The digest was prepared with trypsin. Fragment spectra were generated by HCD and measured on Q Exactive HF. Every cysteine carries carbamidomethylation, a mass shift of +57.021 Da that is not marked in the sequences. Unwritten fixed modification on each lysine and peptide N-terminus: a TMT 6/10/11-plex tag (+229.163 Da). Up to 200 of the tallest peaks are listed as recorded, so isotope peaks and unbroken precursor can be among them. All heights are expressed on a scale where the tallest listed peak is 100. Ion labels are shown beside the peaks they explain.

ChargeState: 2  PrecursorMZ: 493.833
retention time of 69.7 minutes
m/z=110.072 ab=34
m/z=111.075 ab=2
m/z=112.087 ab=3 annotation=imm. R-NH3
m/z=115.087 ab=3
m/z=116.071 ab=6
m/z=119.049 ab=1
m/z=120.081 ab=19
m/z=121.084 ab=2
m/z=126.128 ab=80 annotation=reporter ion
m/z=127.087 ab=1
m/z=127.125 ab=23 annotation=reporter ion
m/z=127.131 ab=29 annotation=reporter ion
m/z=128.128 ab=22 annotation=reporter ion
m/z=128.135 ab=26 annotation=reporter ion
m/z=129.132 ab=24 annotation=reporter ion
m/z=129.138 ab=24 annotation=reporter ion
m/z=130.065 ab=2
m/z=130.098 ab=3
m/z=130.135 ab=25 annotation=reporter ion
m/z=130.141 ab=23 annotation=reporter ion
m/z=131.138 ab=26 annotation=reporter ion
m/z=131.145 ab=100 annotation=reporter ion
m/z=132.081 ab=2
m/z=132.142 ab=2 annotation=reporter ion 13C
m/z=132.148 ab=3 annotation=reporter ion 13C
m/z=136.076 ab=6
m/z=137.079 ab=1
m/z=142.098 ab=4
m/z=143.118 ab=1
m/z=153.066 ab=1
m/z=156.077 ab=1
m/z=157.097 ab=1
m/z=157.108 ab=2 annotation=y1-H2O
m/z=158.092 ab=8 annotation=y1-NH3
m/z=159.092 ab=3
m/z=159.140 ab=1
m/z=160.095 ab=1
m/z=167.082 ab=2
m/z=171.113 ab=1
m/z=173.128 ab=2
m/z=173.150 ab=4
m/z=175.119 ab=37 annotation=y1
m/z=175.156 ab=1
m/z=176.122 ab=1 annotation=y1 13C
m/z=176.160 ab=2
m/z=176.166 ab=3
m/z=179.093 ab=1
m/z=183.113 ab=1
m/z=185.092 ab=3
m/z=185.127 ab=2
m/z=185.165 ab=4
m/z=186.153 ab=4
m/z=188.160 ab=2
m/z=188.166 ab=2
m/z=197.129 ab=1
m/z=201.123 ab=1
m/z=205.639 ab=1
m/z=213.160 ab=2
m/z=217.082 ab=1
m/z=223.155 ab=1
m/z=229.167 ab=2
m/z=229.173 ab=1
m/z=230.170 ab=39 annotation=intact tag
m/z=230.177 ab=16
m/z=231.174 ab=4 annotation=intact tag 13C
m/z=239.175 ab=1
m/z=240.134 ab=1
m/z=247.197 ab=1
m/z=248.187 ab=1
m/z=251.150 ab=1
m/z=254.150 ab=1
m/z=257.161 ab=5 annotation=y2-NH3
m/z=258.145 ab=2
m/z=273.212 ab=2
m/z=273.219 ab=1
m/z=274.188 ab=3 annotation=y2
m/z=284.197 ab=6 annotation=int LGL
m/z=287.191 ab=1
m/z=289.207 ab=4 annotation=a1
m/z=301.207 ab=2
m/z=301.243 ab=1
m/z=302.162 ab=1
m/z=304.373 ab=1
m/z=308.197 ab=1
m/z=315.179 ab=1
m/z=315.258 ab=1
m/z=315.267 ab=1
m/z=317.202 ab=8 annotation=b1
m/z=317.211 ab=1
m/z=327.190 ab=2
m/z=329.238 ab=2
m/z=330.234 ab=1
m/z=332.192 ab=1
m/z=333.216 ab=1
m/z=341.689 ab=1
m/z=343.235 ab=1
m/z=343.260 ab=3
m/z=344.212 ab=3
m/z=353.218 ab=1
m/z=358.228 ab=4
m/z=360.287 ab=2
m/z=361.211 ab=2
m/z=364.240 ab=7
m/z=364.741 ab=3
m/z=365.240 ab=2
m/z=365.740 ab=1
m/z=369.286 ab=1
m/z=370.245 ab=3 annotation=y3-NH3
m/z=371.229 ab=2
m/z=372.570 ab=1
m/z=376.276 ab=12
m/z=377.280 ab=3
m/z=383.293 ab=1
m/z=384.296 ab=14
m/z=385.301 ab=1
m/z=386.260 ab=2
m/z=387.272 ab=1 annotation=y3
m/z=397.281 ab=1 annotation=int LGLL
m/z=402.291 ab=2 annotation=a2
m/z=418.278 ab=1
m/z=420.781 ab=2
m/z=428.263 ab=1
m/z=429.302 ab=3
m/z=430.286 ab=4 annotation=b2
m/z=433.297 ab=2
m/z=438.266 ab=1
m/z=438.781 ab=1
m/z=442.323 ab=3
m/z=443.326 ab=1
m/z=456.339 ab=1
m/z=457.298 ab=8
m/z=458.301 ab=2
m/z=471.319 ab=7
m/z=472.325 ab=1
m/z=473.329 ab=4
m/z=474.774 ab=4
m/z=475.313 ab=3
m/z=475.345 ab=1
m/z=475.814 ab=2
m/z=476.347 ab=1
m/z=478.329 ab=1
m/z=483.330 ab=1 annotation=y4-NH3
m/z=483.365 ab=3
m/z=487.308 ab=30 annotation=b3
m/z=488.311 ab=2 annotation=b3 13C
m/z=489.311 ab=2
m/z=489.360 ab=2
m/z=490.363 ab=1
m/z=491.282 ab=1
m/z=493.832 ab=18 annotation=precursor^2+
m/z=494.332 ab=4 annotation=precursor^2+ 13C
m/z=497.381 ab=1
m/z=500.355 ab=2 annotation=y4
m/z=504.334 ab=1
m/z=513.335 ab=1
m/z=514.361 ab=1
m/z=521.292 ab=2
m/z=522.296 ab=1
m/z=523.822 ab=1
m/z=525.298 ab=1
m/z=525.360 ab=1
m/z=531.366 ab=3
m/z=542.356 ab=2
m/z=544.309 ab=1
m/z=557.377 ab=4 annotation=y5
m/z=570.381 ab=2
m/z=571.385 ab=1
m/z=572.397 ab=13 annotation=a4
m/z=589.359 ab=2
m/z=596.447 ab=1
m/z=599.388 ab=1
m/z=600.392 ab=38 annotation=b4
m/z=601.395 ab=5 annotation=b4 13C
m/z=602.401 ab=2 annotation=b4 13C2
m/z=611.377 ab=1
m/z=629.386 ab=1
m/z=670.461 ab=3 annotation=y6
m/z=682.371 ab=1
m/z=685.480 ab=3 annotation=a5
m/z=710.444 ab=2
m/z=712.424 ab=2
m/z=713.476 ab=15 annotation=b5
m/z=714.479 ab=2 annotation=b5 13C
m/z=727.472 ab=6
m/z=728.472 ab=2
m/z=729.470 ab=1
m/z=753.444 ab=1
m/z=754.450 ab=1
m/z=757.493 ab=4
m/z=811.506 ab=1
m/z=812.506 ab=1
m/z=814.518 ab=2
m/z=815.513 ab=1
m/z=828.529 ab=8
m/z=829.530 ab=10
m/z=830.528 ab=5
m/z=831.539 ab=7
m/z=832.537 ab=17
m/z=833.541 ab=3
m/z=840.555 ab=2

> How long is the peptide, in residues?
The peptide is 7 residues long.

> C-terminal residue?
Arginine, symbol R.

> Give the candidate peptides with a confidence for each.
SLGLLVR [90%]; SLGILVR [5%]
These differ only by I and L, which have the same mass.